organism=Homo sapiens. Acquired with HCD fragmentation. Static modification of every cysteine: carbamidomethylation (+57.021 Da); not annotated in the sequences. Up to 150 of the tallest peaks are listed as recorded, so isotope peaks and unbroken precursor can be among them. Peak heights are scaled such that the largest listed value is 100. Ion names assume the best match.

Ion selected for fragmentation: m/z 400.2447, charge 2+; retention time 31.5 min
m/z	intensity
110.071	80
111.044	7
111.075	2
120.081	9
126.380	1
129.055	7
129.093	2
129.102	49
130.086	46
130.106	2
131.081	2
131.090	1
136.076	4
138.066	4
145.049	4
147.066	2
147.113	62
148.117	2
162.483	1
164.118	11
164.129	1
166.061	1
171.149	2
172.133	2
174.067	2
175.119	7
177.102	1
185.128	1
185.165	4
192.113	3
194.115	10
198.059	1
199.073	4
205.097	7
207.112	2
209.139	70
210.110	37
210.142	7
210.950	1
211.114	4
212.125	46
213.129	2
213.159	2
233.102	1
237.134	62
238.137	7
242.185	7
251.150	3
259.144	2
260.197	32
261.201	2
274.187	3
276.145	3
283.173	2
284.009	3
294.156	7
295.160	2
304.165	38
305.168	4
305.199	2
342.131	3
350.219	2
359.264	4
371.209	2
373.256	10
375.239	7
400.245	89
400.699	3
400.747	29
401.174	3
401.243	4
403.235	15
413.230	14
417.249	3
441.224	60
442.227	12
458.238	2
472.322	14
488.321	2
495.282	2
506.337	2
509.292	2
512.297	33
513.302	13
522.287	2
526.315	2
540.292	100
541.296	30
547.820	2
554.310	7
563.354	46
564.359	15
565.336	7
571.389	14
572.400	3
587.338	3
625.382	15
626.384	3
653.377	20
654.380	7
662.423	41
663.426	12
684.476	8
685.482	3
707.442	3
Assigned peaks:
147.113  y1
260.197  y2
359.264  y3
506.337  y4
563.354  y5
662.423  y6
237.134  b2
294.156  b3
441.224  b4
540.292  b5
653.377  b6
129.102  y1-H2O
130.086  y1-NH3
242.185  y2-H2O
488.321  y4-H2O
276.145  b3-H2O
522.287  b5-H2O
209.139  a2
413.230  a4
512.297  a5
625.382  a6
400.245  p(2+)
177.102  GF-CO internal
185.165  VI-CO internal
205.097  GF internal
213.159  VI internal
304.165  VGF internal
403.235  VGFV internal
417.249  GFVI internal
110.071  Imm-H
120.081  Imm-F
111.075  Imm-H isotope
130.106  y1-H2O isotope
131.090  y1-NH3 isotope
148.117  y1 isotope
210.142  a2 isotope
238.137  b2 isotope
261.201  y2 isotope
295.160  b3 isotope
305.168  VGF internal isotope
400.747  p(2+) isotope
442.227  b4 isotope
513.302  a5 isotope
541.296  b5 isotope
564.359  y5 isotope
626.384  a6 isotope
654.380  b6 isotope
663.426  y6 isotope
Best candidate: HVGFVIK
Probability correct: 99%
Alternative assignments: none close
Elemental formula: C39H62N10O8; Calculated mass: 798.4752 Da; Error: -0.5 ppm; Intensity explained: 79%; Bonds covered: 6 of 6; Protein match: Syntenin-2 (SDCBP2, Q9H190); Residues: 202-208; Residues whose order the peaks leave open: none